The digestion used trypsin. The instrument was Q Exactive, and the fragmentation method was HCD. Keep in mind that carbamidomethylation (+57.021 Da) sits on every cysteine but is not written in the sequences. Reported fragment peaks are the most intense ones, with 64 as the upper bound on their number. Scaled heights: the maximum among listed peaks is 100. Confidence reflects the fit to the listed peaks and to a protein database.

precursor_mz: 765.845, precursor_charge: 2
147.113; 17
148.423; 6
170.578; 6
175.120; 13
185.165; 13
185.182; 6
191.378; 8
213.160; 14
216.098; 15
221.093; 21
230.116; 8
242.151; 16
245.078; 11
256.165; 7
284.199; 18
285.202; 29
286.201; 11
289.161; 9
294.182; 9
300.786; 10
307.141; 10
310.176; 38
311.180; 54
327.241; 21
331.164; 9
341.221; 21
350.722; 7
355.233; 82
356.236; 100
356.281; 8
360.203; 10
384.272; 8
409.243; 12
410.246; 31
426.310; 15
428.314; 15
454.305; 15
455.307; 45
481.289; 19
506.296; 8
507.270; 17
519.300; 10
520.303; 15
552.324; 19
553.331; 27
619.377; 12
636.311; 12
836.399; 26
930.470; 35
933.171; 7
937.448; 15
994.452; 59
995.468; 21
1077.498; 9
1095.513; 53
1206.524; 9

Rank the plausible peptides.
YGSQTGTAEEFANR
Estimated confidence: confident
Could also be: -

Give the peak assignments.
175.120 → y1 +R
289.161 → y2 +N
360.203 → y3 +A
507.270 → y4 +F
636.311 → y5 +E
836.399 → y7 +AE
937.448 → y8 +T
994.452 → y9 +G
1095.513 → y10 +T
221.093 → b2 +YG
1077.498 → y10-H2O
1206.524 → y11-NH3
230.116 → internal GTA
331.164 → internal TGTA

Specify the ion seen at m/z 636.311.
m/z 636.311 represents y5, namely the last 5 residues (EFANR), charge 1+.